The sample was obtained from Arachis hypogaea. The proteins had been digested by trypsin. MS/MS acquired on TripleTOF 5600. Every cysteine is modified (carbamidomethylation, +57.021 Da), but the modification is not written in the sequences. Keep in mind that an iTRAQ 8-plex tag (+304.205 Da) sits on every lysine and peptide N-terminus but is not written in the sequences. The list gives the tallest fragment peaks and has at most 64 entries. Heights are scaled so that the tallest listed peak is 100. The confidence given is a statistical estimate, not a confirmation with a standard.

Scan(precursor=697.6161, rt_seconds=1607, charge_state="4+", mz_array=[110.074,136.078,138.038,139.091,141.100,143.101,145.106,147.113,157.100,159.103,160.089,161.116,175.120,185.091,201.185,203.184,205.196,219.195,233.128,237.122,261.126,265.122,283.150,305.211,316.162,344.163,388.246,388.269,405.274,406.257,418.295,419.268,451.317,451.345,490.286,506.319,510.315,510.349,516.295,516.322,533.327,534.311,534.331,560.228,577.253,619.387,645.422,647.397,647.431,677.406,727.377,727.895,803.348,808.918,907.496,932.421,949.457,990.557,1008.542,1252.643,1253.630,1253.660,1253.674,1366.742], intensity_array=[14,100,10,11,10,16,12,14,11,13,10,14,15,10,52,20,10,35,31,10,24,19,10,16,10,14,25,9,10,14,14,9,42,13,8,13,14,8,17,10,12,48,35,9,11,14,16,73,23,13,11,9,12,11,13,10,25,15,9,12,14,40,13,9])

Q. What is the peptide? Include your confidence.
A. TQLPYTYYSLPYCRPEK [very strong, 99%]

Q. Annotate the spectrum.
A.
136.08 imm(Y)
305.21 tag ion
406.26 b1
451.32 y1
506.32 a2
516.30 b2-H2O
534.31 b2
577.25 int(PYCR)
647.40 b3
677.41 y3
727.38 y9++
803.35 int(PYCRPE)
808.92 y10++
907.50 b5
990.56 b6-H2O
1008.54 b6
1253.66 y7
1366.74 y8

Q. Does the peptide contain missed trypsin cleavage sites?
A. Missed cleavages: none.

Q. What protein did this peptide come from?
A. Transmembrane 9 superfamily member (Ahy_B10g104621, A0A444X5Y2), residues 54 to 70.

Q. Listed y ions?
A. y1, y3, y7, y8, y9 and y10.

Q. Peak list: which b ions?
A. b1, b2, b3, b5 and b6.